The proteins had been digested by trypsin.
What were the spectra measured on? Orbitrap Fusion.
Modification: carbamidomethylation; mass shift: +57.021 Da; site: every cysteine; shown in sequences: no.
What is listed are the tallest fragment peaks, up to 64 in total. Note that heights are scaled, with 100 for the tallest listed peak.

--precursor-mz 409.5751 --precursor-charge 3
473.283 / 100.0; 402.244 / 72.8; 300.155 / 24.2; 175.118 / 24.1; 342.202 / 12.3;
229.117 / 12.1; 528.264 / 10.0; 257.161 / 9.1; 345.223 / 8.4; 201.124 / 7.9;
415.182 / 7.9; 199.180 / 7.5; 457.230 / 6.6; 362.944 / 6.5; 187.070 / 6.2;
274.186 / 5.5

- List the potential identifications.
  ADLIDLLAGAVR
How sure: almost certain, 99%

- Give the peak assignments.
  175.118 = y1, 274.186 = y2, 345.223 = y3, 402.244 = y4, 473.283 = y5, 187.070 = b2, 300.155 = b3, 528.264 = b5, 257.161 = y2-NH3, 201.124 = internal DL-CO, 229.117 = internal DL, 342.202 = internal DLI, 457.230 = internal DLID

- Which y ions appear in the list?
  y1, y2, y3, y4 and y5.